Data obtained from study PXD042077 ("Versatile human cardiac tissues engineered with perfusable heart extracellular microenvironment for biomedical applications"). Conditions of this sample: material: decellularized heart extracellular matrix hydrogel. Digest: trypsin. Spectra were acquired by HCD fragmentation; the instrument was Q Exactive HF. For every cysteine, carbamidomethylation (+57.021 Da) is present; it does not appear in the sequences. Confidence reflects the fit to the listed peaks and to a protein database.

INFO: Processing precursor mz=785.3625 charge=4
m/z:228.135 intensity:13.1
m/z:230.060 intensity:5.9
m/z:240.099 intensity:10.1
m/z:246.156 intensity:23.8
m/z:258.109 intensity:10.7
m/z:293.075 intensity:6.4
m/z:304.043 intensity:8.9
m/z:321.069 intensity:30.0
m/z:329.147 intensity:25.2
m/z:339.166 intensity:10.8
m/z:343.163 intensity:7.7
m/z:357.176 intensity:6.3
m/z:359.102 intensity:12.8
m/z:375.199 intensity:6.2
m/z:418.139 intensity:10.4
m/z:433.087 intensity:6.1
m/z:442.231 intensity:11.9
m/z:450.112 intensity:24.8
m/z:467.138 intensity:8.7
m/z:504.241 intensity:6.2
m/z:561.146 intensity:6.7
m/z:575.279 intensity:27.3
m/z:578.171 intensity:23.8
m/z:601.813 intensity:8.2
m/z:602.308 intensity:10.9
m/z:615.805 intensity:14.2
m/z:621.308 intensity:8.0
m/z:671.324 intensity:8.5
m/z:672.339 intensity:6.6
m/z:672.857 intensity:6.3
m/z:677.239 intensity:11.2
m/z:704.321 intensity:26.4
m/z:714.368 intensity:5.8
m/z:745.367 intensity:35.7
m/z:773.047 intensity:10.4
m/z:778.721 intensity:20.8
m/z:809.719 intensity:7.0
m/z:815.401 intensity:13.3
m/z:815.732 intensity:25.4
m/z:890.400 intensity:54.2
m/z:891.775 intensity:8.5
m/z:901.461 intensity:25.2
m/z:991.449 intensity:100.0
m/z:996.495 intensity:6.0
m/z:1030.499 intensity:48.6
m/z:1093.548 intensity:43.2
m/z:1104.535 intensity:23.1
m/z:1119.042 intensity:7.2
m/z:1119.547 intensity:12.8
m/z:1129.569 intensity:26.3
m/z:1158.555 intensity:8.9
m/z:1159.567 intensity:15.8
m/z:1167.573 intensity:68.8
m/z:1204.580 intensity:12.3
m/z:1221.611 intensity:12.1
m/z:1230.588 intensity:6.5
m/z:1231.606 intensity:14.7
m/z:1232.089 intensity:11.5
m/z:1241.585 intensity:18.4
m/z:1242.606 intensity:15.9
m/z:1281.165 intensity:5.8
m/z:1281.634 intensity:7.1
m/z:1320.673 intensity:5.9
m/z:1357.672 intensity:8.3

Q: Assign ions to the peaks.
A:
y2 246.156
y3 375.199
y4 504.241
y5 575.279
y6 704.321
y7 890.400
y8 991.449
y9 1104.535
y10 1241.585
y18++ 1119.042
y19++ 1167.573
y19+++ 778.721
y20++ 1231.606
b2 321.069
b3 450.112
b4 578.171
b5 677.239
y19-H2O++ 1158.555
b4-NH3 561.146
a2 293.075
int. QV 228.135
int. EQ-H2O 240.099
int. EQ 258.109
int. EQV-H2O 339.166
int. EQV 357.176
int. CEQ 418.139
y18++ 13C 1119.547

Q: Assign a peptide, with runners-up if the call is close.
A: CCEQVQPGYFRPFLDHLTWEAEEAR (firm, 99%)

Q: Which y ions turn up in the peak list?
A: y2, y3, y4, y5, y6, y7, y8, y9, y10, y18, y19 and y20.

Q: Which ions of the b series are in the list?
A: b2, b3, b4 and b5.

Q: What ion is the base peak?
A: m/z 991.449 is assigned as y8, that is, the last 8 residues (TWEAEEAR), charge 1+.